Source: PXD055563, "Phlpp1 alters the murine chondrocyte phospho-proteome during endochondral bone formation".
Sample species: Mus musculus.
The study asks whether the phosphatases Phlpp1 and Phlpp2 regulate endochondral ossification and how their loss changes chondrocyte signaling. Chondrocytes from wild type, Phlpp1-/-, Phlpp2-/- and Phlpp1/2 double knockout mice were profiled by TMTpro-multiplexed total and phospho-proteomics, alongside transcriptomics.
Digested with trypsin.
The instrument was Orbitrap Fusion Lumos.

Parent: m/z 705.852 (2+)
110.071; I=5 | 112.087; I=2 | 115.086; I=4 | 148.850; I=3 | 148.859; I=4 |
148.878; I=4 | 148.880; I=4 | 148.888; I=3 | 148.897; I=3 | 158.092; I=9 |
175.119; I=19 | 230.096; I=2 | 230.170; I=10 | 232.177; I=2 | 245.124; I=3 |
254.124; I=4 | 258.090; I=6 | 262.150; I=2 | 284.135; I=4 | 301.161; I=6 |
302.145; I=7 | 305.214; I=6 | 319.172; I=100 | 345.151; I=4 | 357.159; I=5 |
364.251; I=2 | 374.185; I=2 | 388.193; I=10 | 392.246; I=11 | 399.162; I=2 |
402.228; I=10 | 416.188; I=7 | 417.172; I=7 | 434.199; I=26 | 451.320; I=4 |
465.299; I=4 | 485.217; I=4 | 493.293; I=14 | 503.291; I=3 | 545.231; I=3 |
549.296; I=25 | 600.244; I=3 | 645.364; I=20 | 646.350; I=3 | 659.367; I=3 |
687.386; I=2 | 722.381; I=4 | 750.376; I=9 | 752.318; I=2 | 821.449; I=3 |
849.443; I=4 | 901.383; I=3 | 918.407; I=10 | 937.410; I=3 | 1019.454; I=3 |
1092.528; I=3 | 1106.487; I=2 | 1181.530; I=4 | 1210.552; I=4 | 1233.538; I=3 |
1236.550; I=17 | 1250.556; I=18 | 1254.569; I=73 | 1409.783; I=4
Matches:
1) (+304.21)-STPC(+57.02)VQN(+0.98)GSR, 0.99
Modified residues: a TMTpro tag on the N-terminus, carbamidomethylation on C4 and deamidation on N7 | Formula: C50[13C]7H96N16[15N]2O21S | Calculated mass: 1409.6894 Da | Intensity explained: 52% | Organism: Mus musculus | Observed mass: 1409.689 Da
Peak annotations:
175.119  y(1)
262.150  y(2)
319.172  y(3)
434.199  y(4)
918.407  y(8)
1019.454  y(9)
392.246  b(1)
493.293  b(2)
750.376  b(4)
849.443  b(5)
1092.528  b(7)
158.092  y(1)-NH3
245.124  y(2)-NH3
301.161  y(3)-H2O
302.145  y(3)-NH3
416.188  y(4)-H2O
417.172  y(4)-NH3
545.231  y(5)-NH3
901.383  y(8)-NH3
364.251  a(1)
465.299  a(2)
722.381  a(4)
821.449  a(5)
230.096  internal PC(+57.02)-CO
258.090  internal PC(+57.02)
357.159  internal PC(+57.02)V
485.217  internal PC(+57.02)VQ
600.244  internal PC(+57.02)VQN(+0.98)
112.087  imm(R-NH3)
305.214  cleaved tag